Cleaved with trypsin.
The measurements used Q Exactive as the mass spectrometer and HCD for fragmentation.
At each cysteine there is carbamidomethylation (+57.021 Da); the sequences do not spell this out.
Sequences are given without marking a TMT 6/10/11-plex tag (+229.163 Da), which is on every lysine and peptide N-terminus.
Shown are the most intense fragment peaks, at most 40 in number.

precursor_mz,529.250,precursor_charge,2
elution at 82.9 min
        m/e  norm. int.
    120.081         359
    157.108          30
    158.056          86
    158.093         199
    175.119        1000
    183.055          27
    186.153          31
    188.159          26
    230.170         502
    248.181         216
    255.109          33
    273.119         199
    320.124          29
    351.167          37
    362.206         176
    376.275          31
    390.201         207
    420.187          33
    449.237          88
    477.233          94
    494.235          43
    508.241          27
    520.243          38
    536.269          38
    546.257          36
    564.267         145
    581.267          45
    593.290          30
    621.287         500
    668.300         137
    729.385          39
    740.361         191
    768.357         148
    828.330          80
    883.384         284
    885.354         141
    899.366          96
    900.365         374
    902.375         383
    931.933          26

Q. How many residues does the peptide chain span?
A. 7 residues.

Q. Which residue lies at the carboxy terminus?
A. R, that is, arginine.

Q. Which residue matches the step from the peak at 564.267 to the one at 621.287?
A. The residue mass of glycine (G) is 57.021, which matches the gap of 57.020.

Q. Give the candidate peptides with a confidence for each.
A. CSSGFDR, 99%

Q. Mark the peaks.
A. [(175.119, "y_1"), (230.170, "whole tag"), (621.287, "b_4"), (120.081, "immonium F"), (883.384, "b_6"), (390.201, "b_1"), (273.119, "y_2-NH3"), (158.093, "y_1-NH3"), (740.361, "a_5"), (362.206, "a_1"), (768.357, "b_5"), (564.267, "b_3"), (668.300, "y_6"), (477.233, "b_2"), (449.237, "a_2"), (581.267, "y_5"), (494.235, "y_4"), (536.269, "a_3"), (520.243, "p-H2O++"), (546.257, "b_3-H2O"), (420.187, "y_3-NH3"), (157.108, "y_1-H2O"), (593.290, "a_4"), (320.124, "int(GFD)")]

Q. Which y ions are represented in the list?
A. y1, y4, y5 and y6.

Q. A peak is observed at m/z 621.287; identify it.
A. Peak at m/z 621.287, assigned b_4: the first 4 residues (CSSG), charge 1+.